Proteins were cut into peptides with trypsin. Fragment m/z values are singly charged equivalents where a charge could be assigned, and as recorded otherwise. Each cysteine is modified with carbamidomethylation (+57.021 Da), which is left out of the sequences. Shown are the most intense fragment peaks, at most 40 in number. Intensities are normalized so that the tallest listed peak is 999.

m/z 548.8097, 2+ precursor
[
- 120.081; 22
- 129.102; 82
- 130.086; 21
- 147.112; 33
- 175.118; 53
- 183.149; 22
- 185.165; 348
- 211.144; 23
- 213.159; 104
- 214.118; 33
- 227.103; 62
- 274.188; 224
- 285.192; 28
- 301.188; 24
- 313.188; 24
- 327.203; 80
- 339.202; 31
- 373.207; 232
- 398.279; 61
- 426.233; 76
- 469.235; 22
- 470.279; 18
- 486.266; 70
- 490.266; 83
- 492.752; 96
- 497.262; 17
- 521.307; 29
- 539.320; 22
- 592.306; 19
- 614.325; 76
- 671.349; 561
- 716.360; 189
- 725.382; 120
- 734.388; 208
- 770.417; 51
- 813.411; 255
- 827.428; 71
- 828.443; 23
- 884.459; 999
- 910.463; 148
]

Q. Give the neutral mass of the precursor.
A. With 1.00728 as the proton mass, (m/z − 1.00728) × 2 = 1095.605 Da.

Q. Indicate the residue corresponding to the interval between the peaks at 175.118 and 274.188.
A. The gap equals 99.070 and corresponds to valine (V), which has a residue mass of 99.068.

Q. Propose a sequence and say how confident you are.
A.
1. LVGGVGGAPDVR (very high)

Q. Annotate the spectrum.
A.
884.459,y10
671.349,y7
185.165,a2
274.188,y2
213.159,b2
327.203,b4
614.325,y6
827.428,y9
486.266,y4
175.118,y1
770.417,y8
214.118,VGG internal
313.188,VGGV internal
469.235,y4-NH3

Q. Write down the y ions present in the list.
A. y1, y2, y4, y6, y7, y8, y9 and y10.

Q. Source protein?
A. non-specific serine/threonine protein kinase (LOC113498080, A0A7E5VZN1, Trichoplusia ni), residues 1224 to 1235.